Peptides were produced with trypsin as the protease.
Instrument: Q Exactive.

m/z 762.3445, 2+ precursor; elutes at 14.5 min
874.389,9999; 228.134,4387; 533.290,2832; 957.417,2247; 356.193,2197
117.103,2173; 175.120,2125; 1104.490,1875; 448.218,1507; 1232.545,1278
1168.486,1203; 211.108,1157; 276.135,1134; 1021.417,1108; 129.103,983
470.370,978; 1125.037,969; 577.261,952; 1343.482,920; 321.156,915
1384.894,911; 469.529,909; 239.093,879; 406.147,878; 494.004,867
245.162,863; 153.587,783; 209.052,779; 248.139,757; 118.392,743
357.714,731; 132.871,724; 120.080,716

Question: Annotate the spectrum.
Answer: 175.120 (y1+), 448.218 (y4+), 577.261 (y5+), 874.389 (y8+), 1021.417 (y9+), 1168.486 (y10+), 228.134 (b2+), 356.193 (b3+), 1104.490 (y10-CH4SO+), 211.108 (b2-NH3+), 248.139 (internal QF-CO), 276.135 (internal QF), 120.080 (F immonium)

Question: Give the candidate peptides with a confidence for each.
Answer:
* VQQFM(+15.99)PAEEGSER [99%]

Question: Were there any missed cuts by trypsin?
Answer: None were missed.

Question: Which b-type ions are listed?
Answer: b2 and b3.